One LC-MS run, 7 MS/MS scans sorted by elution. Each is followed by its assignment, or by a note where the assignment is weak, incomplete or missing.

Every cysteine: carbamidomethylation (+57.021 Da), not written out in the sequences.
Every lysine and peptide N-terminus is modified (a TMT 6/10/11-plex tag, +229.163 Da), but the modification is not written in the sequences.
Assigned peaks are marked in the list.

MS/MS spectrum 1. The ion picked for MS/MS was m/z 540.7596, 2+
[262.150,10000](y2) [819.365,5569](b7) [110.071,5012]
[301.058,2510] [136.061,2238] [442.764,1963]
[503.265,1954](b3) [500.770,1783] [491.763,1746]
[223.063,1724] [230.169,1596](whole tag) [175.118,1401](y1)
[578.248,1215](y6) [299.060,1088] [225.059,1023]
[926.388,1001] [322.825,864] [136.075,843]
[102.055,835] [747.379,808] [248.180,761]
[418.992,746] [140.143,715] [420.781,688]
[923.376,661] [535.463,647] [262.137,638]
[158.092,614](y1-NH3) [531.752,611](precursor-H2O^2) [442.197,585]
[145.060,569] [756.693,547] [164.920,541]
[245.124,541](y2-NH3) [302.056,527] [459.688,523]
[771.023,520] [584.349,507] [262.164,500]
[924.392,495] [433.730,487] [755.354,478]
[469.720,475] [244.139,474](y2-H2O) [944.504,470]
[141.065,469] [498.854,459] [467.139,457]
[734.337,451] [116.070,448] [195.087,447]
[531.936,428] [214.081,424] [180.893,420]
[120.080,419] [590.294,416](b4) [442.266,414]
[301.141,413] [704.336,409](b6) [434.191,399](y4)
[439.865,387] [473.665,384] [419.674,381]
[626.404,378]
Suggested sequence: ASDSGGDSR, good, 85%
Calculated mass: 1079.5046 Da | Backbone bonds with an ion: 6 of 8

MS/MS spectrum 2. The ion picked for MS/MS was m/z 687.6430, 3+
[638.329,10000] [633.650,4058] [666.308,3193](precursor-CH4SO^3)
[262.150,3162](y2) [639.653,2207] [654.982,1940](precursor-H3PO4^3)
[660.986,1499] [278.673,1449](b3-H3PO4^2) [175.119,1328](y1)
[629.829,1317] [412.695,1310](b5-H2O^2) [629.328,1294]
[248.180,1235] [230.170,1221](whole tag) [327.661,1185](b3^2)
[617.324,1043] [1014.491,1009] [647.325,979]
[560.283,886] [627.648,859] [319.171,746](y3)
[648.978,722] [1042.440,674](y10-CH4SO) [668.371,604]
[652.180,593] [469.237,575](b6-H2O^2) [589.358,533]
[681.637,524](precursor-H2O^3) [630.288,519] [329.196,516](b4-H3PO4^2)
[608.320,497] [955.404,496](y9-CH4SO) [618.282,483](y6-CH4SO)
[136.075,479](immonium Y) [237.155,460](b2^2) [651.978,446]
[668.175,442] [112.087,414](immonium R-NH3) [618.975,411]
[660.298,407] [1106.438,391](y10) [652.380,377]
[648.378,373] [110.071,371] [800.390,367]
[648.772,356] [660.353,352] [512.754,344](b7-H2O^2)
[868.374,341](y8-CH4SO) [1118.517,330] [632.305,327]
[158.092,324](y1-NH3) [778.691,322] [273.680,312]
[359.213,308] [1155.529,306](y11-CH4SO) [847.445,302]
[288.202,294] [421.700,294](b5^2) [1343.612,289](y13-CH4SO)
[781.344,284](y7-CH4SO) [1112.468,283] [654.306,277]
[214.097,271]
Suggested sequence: SRT[+79.9663]TSLSSSYSM[+15.9949]EGSR, good, 85%; S[+79.9663]RTTSLSSSYSM[+15.9949]EGSR, speculative, 10%
The site of the modification is ambiguous.
Calculated mass: 2059.9085 Da | Backbone bonds with an ion: 7 of 15

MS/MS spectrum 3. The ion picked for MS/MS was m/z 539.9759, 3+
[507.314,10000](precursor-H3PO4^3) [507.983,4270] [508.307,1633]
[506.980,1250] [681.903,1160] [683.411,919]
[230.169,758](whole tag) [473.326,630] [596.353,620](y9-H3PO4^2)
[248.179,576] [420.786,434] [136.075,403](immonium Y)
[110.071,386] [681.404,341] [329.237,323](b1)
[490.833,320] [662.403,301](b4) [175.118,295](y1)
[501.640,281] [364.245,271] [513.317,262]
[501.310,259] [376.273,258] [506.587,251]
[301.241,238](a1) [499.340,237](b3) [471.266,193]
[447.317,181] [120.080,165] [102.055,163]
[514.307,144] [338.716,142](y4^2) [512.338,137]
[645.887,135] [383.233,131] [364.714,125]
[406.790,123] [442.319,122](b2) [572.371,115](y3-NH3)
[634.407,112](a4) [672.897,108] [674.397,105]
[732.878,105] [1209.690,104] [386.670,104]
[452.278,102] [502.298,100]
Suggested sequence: VLGYIS[+79.9663]SGKR, tentative, 60%; VLGYISS[+79.9663]GKR, speculative, 5%
The site of the modification is ambiguous.

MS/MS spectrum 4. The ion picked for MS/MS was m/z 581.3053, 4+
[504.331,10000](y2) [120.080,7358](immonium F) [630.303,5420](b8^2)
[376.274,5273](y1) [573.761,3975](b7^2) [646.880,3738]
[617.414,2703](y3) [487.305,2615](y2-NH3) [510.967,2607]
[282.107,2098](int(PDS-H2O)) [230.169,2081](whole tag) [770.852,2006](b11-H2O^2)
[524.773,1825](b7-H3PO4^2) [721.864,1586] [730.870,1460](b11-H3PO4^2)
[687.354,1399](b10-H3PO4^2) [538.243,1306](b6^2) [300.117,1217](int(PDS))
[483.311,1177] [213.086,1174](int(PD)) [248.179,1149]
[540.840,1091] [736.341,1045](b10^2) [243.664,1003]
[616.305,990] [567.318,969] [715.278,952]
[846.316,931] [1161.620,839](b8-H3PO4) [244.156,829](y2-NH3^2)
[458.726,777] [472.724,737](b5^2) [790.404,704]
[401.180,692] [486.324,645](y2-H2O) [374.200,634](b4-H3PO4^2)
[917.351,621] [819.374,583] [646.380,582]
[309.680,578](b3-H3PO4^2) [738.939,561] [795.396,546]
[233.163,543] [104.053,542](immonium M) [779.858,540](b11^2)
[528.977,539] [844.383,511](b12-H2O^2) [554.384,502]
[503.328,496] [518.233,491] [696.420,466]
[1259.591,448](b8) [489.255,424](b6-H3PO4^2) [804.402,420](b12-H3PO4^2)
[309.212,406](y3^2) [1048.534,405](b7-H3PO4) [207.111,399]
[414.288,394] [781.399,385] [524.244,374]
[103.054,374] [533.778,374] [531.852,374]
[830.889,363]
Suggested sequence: RYS[+79.9663]EVMALPDSFIQK, firm, 99%
Calculated mass: 2321.1897 Da | Backbone bonds with an ion: 9 of 14

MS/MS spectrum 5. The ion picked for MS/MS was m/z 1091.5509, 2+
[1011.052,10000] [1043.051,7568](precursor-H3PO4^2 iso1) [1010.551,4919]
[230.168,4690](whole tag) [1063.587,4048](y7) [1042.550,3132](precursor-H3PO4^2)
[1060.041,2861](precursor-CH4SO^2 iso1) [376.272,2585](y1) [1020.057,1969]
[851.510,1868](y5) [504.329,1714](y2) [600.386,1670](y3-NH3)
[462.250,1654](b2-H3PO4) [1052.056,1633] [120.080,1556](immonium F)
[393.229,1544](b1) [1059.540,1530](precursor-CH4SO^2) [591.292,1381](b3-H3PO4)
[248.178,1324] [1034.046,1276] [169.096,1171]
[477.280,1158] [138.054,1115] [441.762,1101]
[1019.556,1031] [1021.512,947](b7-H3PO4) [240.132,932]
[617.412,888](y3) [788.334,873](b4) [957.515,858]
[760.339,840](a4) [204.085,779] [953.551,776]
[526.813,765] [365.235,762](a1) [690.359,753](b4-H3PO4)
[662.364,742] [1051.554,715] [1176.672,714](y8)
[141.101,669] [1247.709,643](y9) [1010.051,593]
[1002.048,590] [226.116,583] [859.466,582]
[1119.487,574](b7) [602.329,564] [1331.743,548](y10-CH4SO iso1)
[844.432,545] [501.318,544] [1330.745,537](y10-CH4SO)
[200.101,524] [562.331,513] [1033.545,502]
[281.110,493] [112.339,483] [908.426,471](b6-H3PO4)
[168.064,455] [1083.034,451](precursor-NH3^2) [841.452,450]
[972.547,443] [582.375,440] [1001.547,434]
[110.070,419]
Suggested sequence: YS[+79.9663]EVM[+15.9949]ALPDSFIQK, firm, 99%
Calculated mass: 2181.0835 Da | Backbone bonds with an ion: 9 of 13

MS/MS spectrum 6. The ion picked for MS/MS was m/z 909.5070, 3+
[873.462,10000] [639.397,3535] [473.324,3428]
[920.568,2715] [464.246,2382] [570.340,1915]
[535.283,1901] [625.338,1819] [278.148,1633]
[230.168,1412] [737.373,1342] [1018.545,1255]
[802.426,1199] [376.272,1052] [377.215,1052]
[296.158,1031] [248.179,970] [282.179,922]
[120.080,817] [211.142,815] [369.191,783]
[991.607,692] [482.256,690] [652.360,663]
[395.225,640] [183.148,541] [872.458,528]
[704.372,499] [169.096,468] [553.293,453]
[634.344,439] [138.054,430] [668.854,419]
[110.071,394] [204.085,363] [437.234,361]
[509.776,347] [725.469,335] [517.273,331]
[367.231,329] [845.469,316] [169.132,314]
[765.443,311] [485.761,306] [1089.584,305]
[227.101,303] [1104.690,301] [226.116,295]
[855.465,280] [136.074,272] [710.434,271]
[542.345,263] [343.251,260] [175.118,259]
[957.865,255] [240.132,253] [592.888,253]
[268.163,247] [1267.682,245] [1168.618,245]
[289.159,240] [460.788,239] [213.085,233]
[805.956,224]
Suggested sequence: unknown

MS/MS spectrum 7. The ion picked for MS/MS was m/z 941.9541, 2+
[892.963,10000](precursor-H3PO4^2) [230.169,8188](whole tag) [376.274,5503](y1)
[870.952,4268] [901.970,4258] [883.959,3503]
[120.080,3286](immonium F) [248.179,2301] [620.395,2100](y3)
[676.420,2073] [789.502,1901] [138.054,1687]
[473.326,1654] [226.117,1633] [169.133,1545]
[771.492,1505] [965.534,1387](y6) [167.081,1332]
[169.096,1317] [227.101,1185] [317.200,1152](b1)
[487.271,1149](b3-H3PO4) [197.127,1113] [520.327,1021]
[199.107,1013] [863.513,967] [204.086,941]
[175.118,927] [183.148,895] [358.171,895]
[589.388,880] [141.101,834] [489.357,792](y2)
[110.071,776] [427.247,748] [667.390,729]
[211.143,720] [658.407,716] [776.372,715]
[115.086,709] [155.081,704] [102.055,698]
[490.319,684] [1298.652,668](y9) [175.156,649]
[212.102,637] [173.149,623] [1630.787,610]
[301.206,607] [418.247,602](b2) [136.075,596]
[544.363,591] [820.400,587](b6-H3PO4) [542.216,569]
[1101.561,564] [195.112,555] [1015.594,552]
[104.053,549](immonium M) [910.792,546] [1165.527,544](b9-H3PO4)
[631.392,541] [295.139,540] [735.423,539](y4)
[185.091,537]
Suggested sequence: STS[+79.9663]FADVMDMLK, good, 90%
Calculated mass: 1881.9023 Da | Backbone bonds with an ion: 8 of 11

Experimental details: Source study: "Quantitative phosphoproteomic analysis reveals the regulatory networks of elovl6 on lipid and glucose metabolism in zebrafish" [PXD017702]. The sample analysed here came from Danio rerio. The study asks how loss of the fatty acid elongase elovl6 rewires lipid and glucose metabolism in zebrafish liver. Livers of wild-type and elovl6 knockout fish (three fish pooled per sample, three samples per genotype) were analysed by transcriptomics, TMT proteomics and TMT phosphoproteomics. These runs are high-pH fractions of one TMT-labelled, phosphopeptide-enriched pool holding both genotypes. Sample details: material: liver; extract: IMAC phosphopeptide enrichment; tmt mix: wild type and elovl6 knockout livers. The digestion used trypsin. The spectra come from Q Exactive Plus, and fragmentation was by HCD.